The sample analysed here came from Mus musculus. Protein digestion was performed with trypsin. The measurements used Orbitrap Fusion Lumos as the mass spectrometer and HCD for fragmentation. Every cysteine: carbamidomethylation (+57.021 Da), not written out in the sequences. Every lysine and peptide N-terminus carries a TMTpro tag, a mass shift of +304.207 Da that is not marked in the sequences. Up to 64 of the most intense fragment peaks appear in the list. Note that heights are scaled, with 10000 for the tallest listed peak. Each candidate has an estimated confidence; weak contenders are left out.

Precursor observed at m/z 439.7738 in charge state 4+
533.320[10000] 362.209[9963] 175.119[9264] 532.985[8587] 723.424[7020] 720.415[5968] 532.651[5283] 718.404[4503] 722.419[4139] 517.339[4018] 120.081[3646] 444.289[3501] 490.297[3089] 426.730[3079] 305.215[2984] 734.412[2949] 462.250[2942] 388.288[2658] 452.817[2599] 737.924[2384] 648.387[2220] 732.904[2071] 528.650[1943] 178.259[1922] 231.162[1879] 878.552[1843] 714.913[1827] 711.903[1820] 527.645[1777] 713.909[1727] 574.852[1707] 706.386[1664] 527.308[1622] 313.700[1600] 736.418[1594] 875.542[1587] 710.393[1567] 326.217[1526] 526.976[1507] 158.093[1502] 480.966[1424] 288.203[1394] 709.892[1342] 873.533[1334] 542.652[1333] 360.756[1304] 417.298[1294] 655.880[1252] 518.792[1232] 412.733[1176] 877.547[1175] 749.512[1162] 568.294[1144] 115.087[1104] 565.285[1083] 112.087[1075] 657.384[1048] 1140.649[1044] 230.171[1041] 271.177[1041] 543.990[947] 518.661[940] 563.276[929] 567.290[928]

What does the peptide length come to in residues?
A total of 9 residues.

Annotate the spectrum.
112.087 immonium R-NH3 | 120.081 immonium F | 158.093 y1-NH3 | 175.119 y1 | 231.162 b1^2+ | 271.177 y2-NH3 | 288.203 y2 | 305.215 cleaved tag | 360.756 y3^2+ | 362.209 b3^2+ | 417.298 y4^2+ | 426.730 b4^2+ | 452.817 y5^2+ | 462.250 b5^2+ | 490.297 b7^3+ | 517.339 y6^2+ | 518.792 b6^2+ | 574.852 y7^2+ | 648.387 y8^2+ | 706.386 b3-NH3

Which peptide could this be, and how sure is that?
RFDEAIKLR (near certain)

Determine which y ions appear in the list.
y1, y2, y3, y4, y5, y6, y7 and y8.

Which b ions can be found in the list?
b1, b3, b4, b5, b6 and b7.

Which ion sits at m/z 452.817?
m/z 452.817 corresponds to y5^2+, i.e. the last 5 residues (AIKLR), charge 2+.